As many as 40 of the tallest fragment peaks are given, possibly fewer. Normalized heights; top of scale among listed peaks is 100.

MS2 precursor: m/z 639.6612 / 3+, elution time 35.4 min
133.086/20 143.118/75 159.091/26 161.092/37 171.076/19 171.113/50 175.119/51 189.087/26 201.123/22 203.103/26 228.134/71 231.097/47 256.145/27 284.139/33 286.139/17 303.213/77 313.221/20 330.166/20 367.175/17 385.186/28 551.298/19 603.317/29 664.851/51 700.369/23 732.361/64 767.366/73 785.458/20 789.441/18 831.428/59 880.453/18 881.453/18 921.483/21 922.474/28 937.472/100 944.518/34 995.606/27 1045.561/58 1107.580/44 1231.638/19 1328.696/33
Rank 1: TSTEVAPWTLVEANDKR (99%)
Precursor error: -1.1 ppm
Bond coverage: 11 of 16
Observed mass: 1915.962 Da
Residues the ladder does not order: T1-S2, T3-V5, A13-D15
Fragment matches:
159.091 → W immonium
161.092 → a2
171.076 → b2-H2O
175.119 → y1
189.087 → b2
203.103 → TE-CO internal
231.097 → TE internal
256.145 → PW-CO internal
284.139 → PW internal
303.213 → y2
330.166 → TEV internal
367.175 → PWT-H2O internal
385.186 → PWT internal
603.317 → y5
664.851 → y11 2+
700.369 → y12 2+
732.361 → y6
831.428 → y7
944.518 → y8
1045.561 → y9
1231.638 → y10
1328.696 → y11
Likely also present: AVGLGLSETFGAR [z=2] - b2 171.113, b3 228.134, y7 767.366, y8 880.453, y9 937.472, y11 1107.580

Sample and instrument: The protease here was trypsin. The data come from Q Exactive.